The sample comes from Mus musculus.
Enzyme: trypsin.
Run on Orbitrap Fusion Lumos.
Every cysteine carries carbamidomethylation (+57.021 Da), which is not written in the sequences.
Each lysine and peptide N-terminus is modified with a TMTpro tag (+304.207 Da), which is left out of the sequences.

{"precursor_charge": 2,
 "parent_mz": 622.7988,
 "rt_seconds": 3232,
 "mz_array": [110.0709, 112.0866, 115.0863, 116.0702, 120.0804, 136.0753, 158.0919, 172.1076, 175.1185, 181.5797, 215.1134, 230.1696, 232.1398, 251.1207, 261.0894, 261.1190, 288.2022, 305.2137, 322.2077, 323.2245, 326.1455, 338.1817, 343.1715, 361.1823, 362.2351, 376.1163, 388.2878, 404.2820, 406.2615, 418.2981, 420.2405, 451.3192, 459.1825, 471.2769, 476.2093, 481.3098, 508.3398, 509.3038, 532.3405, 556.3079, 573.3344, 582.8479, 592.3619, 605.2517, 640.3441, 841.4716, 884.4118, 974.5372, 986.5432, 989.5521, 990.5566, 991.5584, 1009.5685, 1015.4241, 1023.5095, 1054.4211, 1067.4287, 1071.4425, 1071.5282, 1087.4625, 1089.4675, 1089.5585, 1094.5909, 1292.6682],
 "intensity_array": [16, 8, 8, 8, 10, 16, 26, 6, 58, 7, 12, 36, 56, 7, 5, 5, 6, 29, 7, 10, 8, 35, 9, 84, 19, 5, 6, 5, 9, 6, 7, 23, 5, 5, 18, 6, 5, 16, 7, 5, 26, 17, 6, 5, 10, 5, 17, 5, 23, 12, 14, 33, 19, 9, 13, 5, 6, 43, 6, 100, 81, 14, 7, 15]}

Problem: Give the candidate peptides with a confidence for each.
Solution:
1. GFMEDEGR [0.99]

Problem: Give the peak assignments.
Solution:
- y3, 361.1823
- y1, 175.1185
- y2, 232.1398
- cleaved tag, 305.2137
- y1-NH3, 158.0919
- b1, 362.2351
- y4, 476.2093
- b5, 884.4118
- b2, 509.3038
- y2-NH3, 215.1134
- immonium F, 120.0804
- b3, 640.3441
- y3-H2O, 343.1715
- immonium R-NH3, 112.0866
- a2, 481.3098
- y4-NH3, 459.1825
- y5, 605.2517
- internal MED, 376.1163

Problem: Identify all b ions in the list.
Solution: b1, b2, b3 and b5.